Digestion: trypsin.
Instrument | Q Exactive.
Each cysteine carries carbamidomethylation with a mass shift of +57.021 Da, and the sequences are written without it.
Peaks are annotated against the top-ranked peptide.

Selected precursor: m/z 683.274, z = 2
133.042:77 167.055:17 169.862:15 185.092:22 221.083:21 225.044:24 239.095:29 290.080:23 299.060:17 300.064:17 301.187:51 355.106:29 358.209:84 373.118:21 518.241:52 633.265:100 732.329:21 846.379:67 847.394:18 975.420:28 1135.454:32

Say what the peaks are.
301.19 y3 +PGK, 358.21 y4 +G, 518.24 y5 +C, 633.27 y6 +D, 732.33 y7 +V, 846.38 y8 +N, 975.42 y9 +E, 1135.45 y10 +C, 373.12 b3-H2O, 290.08 int. CE, 133.04 imm C(cam)

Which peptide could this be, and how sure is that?
ETCENVDCGPGK - high, 99%